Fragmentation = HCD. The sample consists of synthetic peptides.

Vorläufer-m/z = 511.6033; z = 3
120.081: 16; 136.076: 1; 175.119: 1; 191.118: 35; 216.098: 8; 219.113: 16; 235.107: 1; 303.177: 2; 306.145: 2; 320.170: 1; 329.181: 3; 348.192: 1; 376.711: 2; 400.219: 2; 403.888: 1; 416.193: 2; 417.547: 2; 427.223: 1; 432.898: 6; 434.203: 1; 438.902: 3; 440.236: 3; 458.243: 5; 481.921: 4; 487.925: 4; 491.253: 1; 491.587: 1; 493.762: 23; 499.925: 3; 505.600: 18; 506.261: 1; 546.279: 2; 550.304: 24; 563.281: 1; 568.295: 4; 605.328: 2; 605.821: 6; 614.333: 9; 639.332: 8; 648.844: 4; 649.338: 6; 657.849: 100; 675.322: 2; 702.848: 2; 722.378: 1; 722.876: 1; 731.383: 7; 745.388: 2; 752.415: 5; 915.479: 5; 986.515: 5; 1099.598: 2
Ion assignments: y1 +R (175.119), y2 +Q (303.177), y3 +H (440.236), y4 +Q (568.295), y5 +A (639.332), y5(2+) (320.170), y6 +L (752.415), y6(2+) (376.711), y7 +Y (915.479), y7(2+) (458.243), y8 +A (986.515), y8(2+) (493.762), y9 +I (1099.598), y9(2+) (550.304), y10(2+) +Q (614.333), y11(2+) +S (657.849), y11(3+) (438.902), y12(2+) +F (731.383), y12(3+) (487.925), b2 +AF (219.113), b3 +S (306.145), b4 +Q (434.203), y10-17(2+) (605.821), y11-18(2+) (648.844), y11-17(2+) (649.338), y12-18(2+) (722.378), y12-17(2+) (722.876), b4-18 (416.193), a2 (191.118), p-18(3+) (505.600), SQ internal (216.098), FS internal (235.107), SQI internal (329.181), IAY internal (348.192), SQIA internal (400.219), immonium F (120.081), immonium Y (136.076)
Putative peptide: AFSQIAYLAQHQR
Reliability: confident, 99%
Other possibilities: none close
Modified residues: none
Formula: C69H105N21O19
Monoisotopic mass: 1531.7896 Da
Error: -1.0 ppm
Matched intensity: 91%
Bond coverage: 12 of 12
Residues whose order the peaks leave open: none